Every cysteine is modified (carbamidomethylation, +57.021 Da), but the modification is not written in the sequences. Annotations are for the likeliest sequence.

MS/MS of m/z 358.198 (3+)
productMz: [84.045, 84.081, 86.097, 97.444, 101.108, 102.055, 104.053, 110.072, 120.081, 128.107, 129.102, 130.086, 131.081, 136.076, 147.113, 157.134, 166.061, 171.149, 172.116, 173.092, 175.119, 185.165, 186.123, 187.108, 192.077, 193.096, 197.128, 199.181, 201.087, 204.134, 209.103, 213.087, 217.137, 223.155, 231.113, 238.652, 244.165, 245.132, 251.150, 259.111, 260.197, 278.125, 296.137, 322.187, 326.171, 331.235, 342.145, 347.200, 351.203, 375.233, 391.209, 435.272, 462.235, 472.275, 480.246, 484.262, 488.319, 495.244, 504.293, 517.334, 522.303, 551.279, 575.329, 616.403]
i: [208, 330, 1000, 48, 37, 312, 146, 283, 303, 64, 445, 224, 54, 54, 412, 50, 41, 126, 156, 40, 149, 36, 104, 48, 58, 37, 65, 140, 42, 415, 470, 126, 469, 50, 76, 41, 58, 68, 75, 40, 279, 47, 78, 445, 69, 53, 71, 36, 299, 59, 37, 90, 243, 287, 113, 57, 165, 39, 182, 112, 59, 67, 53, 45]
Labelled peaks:
  147.113 y1+ +K
  204.134 y2+ +G
  351.203 y3+ +F
  480.246 y4+ +E
  551.279 y5+ +A
  209.103 b2+ +AH
  322.187 b3+ +I
  435.272 b4+ +L
  522.303 b5+ +S
  129.102 y1-H2O+
  130.086 y1-NH3+
  186.123 y2-H2O+
  187.108 y2-NH3+
  462.235 y4-H2O+
  504.293 b5-H2O+
  575.329 b6-H2O+
  173.092 internal-AE-CO
  201.087 internal-AE
  223.155 internal-HI-CO
  251.150 internal-HI
  84.045 imm(E-H2O)
  84.081 imm(K-NH3)
  86.097 imm(L/I)
  101.108 imm(K)
  102.055 imm(E)
  110.072 imm(H)
  120.081 imm(F)
Shortlist: {"AHILSAEFGK": "very high, 99%"}
Modified residues: none
Chemical formula: C49H77N13O14
Explained intensity: 64%
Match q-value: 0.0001
Source protein: Spectrin beta chain, erythrocytic (Sptb, P15508)
Species: Mus musculus

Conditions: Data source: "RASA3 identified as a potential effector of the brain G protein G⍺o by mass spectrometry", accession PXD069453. In terms of species, the sample is from Mus musculus. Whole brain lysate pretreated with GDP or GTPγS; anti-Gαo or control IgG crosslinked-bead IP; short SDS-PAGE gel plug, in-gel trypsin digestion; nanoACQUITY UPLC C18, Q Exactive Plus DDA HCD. Sample details: material: whole brain lysate immunoprecipitate; treatment: control IgG IP; extract: gel plug in-gel tryptic digest. Digestion enzyme: trypsin. Fragmentation: HCD; instrument: Q Exactive Plus.